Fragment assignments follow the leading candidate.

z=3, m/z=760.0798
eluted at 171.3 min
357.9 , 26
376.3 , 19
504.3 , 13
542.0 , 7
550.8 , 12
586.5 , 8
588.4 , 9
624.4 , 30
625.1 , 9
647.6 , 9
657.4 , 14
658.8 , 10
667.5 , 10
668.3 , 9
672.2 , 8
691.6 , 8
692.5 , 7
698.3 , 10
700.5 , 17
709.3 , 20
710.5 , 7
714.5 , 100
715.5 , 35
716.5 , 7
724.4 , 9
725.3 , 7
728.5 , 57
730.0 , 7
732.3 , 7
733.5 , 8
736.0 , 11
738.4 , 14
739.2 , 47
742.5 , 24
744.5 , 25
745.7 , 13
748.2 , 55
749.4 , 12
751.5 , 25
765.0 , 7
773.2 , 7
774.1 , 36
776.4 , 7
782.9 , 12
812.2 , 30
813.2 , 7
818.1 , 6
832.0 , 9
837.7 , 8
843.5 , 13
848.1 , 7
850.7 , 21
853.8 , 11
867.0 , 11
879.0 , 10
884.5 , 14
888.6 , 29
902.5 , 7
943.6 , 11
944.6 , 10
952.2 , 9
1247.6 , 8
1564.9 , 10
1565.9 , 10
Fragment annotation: y4^2 at 357.9 | y1 at 376.3 | y2 at 504.3 | b8-H2O^2 at 542.0 | b8^2 at 550.8 | b3 at 586.5 | b9^2 at 624.4 | y9^2 at 647.6 | b4 at 657.4 | b10-H2O^2 at 658.8 | b10^2 at 668.3 | y10^2 at 698.3 | b11-H2O^2 at 709.3 | y4 at 714.5 | y4+i at 715.5 | b5-H2O at 738.4 | b12-H2O^2 at 774.1 | b12^2 at 782.9 | y5 at 843.5 | b14-H2O^2 at 879.0 | b6 at 884.5 | y14-H2O^2 at 902.5 | b15^2 at 952.2 | b9 at 1247.6 | b12 at 1564.9 | b12+i at 1565.9
Match: [TMT6plex]-NLEAVQTDFSTEPLQK[TMT6plex] (secure, 99%)
PTMs: a TMT 6/10/11-plex tag on the N-terminus and a TMT 6/10/11-plex tag on K16 | Calculated monoisotopic mass: 2277.2258 Da | Matched intensity: 45% | Backbone bonds with an ion: 11 of 15 | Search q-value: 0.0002 | Stretches of unproven order: N1-E3, V5-Q6, P13-L14

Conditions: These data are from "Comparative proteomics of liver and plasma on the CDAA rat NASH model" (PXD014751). Sampled organism(s): Rattus norvegicus. Conditions of this sample: strain: Han Wistar (RjHan:WI); time: 12 weeks on diet; diet: CDAA and CSAA animals mixed in one TMT plex. The peptides result from digestion with trypsin. Fragmentation was carried out by CID, with Orbitrap Fusion Lumos as the instrument. The fragment scans are low resolution (about ±0.5 m/z).